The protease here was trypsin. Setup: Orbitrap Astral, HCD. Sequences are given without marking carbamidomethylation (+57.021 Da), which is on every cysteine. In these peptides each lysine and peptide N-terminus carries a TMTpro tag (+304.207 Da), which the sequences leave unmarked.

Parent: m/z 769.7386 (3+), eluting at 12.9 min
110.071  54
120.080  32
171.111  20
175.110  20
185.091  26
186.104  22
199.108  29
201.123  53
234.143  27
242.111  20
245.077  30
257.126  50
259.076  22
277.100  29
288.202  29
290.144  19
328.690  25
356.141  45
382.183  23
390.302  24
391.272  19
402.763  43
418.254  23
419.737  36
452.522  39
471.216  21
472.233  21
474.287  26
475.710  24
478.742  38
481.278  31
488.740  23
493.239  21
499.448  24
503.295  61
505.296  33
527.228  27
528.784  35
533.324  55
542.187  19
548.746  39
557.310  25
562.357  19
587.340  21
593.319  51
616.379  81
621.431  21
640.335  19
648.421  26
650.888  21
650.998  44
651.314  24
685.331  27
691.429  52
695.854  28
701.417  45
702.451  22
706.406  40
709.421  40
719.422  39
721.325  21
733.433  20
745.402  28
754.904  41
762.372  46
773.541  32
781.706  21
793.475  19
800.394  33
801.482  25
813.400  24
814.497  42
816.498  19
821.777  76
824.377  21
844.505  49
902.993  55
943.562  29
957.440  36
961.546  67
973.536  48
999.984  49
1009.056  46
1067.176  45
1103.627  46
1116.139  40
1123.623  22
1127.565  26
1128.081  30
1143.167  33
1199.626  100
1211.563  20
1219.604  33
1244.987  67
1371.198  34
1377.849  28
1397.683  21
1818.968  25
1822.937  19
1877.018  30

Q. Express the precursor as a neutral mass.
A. That works out to 2306.194 Da: (m/z − 1.00728) × 3.

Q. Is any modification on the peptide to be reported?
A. Yes, it has oxidation on M7.

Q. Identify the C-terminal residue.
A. Arginine [R].

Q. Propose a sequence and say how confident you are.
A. {"LDVSIEM(+15.99)PEELDISQLR": 0.99}

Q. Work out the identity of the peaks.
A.
288.202 y2
503.295 y4
616.379 y5
844.505 y7
973.536 y8
1199.626 y10
533.324 b2
719.422 b4
961.546 b6
701.417 b4-H2O
814.497 b5-H2O
390.302 a1
691.429 a4

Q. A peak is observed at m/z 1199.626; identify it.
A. At m/z 1199.626: y10, corresponding to the last 10 residues (PEELDISQLR), charge 1+.

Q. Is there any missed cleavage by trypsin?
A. It has none.

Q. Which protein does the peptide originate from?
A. Ubiquitin carboxyl-terminal hydrolase 5 (USP5, P45974), residues 587 to 603.